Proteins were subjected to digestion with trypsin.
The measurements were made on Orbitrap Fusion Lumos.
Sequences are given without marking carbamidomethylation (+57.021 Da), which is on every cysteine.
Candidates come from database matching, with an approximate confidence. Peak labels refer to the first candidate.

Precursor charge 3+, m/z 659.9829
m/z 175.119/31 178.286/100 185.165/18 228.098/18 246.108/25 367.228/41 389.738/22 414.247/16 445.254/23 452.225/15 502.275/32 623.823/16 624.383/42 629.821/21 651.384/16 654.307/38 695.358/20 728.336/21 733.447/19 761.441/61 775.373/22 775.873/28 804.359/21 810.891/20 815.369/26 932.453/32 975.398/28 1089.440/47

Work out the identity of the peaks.
175.12  y(1)
452.23  y(3)
728.34  y(5)
815.37  y(6)
975.40  y(7)
1089.44  y(8)
414.25  b(4)
624.38  b(6)
761.44  b(7)
445.25  b(8)++
502.28  b(9)++
733.45  a(7)
654.31  precursor-NH3+++

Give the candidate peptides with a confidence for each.
SGIRPLHQNCSFENYR
Est. probability: 0.99

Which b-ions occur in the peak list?
b4, b6, b7, b8 and b9.

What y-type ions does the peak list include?
y1, y3, y5, y6, y7 and y8.

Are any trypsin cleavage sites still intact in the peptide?
Missed sites: 0.